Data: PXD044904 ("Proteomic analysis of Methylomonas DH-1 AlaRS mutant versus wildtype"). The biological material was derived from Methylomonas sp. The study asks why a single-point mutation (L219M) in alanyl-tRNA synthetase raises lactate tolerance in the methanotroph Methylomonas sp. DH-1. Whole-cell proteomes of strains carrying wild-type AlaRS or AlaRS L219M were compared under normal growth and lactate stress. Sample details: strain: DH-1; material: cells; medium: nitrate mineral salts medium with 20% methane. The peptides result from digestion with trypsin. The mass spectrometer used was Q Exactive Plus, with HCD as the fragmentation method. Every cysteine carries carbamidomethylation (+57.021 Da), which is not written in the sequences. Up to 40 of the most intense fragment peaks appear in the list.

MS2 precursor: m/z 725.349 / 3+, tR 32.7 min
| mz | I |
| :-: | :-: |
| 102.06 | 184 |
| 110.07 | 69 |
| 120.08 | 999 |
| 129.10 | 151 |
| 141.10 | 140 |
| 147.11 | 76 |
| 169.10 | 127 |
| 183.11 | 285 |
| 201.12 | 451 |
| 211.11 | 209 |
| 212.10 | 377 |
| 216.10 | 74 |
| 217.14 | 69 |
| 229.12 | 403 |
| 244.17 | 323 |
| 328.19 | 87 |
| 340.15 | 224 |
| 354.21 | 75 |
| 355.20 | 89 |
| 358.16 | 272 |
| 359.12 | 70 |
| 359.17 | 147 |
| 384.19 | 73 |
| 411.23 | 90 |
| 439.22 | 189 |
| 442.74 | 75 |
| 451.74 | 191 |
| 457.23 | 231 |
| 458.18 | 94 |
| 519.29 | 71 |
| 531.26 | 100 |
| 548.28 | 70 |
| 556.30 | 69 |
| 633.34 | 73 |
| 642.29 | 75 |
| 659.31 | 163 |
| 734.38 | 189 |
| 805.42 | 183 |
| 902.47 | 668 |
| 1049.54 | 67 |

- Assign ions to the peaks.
  147.11 [y(1) +K] | 244.17 [y(2) +P] | 519.29 [y(4) +FQ] | 633.34 [y(5) +N] | 734.38 [y(6) +T] | 805.42 [y(7) +A] | 902.47 [y(8) +P] | 451.74 [y(8)++] | 1049.54 [y(9) +F] | 229.12 [b(2) +EV] | 358.16 [b(3) +E] | 457.23 [b(4) +V] | 556.30 [b(5) +V] | 129.10 [y(1)-H2O] | 354.21 [y(3)-H2O] | 355.20 [y(3)-NH3] | 442.74 [y(8)-H2O++] | 211.11 [b(2)-H2O] | 340.15 [b(3)-H2O] | 439.22 [b(4)-H2O] | 102.06 [a(1)] | 201.12 [a(2)] | 141.10 [int. PA-CO] | 169.10 [int. PA] | 212.10 [int. PN] | 216.10 [int. TN] | 328.19 [int. VEV] | 359.12 [int. END] | 359.17 [int. PNF] | 384.19 [int. PATN] | 531.26 [int. PATNF] | 659.31 [int. PATNFQ] | 120.08 [F immonium]

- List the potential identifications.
  1. EVEVVENDPNFPATNFQPK (99%)

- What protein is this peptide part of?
  Uncharacterized protein (A1356_07775, A0AA91DEA5, Methylomonas koyamae), residues 51 to 69 (not unique: other genes encoding it, 1).